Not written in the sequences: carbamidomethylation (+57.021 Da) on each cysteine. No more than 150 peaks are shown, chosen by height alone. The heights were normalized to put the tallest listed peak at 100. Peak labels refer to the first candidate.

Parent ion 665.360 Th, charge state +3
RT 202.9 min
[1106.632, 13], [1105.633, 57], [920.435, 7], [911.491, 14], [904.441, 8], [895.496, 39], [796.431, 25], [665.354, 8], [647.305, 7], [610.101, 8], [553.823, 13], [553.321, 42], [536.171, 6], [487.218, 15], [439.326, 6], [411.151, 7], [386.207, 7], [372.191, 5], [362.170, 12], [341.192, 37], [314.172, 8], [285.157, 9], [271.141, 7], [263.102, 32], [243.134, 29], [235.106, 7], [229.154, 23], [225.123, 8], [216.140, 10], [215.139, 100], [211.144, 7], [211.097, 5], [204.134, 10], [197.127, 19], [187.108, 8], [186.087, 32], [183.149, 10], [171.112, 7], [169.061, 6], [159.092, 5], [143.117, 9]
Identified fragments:
204.134 → y2
341.192 → y3
796.431 → y7
895.496 → y8
1105.633 → y10
553.321 → y10++
243.134 → b2
187.108 → y2-NH3
225.123 → b2-H2O
372.191 → b3-H2O
487.218 → b4-H2O
215.139 → a2
665.354 → prec+++
143.117 → int VA-CO
171.112 → int VA
183.149 → int PL-CO
211.144 → int PL
235.106 → int FD-CO
263.102 → int FD
314.172 → int DVV
362.170 → int FDV
216.140 → a2 M+1
553.823 → y10++ M+1
1106.632 → y10 M+1
Putative peptide: ELFDVVAN(deam)PLVNDLIHGK (70%); else ELFDVVANPLVNDLIHGK picked at isotope +1 (20%)
Measured neutral mass: 1993.058 Da

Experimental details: The sample under study is from Homo sapiens. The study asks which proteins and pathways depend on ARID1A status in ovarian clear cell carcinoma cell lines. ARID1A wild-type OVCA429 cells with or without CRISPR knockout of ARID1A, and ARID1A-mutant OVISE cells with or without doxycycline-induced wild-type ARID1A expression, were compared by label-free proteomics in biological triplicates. Cells lysed in SDS buffer, briefly run on NuPAGE gel, in-gel trypsin digestion; nanoACQUITY UPLC BEH C18 245 min gradient, Q Exactive Plus or HF, top-20 DDA; MaxQuant LFQ. Sample conditions: material: cultured cells; medium: RPMI 1640 with 10% fetal calf serum. Digested with trypsin. Fragmented by HCD.